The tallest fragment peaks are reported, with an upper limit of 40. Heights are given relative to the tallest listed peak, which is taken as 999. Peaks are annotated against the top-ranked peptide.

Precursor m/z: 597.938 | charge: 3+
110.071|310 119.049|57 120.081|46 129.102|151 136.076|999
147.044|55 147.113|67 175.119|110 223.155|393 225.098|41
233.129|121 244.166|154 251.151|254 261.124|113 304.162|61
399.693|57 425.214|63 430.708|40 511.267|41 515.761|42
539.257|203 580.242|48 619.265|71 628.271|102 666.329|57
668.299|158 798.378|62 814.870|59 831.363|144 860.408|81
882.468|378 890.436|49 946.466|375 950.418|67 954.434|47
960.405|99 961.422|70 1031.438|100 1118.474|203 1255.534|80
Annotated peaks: 175.119: y(1) | 425.214: y(3) | 539.257: y(4) | 668.299: y(5) | 831.363: y(6) | 960.405: y(7) | 1031.438: y(8) | 1118.474: y(9) | 1255.534: y(10) | 628.271: y(10)^2 | 814.870: y(13)^2 | 261.124: b(2) | 619.265: y(10)-H2O^2 | 233.129: a(2) | 223.155: LH-CO internal | 225.098: HS internal | 251.151: LH internal | 511.267: PYLH internal | 110.071: immonium H | 136.076: immonium Y
Sequence: YPYLHSAEYENSYR, very high
Calculated mass: 1790.7900 Da
Explained intensity: 65%
Bond coverage: 11 of 13
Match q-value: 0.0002
Neutral mass: 1790.792 Da
Order taken from the database: Y3-L4, S12-Y13

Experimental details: The proteins were cleaved with trypsin. Instrument: Orbitrap Exploris 480 (fragmentation by HCD).